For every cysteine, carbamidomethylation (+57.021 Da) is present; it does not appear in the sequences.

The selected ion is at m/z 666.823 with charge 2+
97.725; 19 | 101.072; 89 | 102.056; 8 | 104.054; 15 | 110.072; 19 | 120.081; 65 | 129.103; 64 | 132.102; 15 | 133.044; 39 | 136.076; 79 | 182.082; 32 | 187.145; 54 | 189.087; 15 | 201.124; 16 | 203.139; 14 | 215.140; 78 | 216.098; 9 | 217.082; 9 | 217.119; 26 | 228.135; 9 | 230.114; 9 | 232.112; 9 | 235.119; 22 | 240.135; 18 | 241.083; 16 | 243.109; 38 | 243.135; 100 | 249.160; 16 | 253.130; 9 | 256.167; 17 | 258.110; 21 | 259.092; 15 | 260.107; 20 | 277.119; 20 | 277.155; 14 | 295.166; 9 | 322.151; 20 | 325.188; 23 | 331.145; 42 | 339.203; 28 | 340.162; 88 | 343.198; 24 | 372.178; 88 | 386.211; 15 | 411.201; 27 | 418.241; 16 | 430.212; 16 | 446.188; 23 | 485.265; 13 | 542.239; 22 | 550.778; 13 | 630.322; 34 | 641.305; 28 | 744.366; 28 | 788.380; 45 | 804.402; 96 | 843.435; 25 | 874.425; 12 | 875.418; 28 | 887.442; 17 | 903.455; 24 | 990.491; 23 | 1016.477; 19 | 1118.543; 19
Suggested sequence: TSQEVFVMAPHS, probability 99%
Formula: C58H89N15O19S
Matched intensity: 29%
Protein's organism: Nematostella vectensis
Precursor neutral mass: 1331.631 Da
Order not fixed by the main ion series: T1-S2, H11-S12
Fragment assignments: imm Q 101.072, imm E 102.056, imm M 104.054, imm H 110.072, imm F 120.081, b2 189.087, y2 243.109, y3-H2O 322.151, y3 340.162, y4 411.201, b4 446.188, y5 542.239, y6 641.305, y7 788.380, y8 887.442, y9 1016.477

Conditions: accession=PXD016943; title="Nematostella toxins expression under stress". Source organism: Nematostella vectensis. The sample: material: whole polyps (3 females pooled); strain: North Carolina population; treatment: control (20 °C, normal conditions). Proteolysis: trypsin. Mass spectrometer Q Exactive, fragmentation HCD.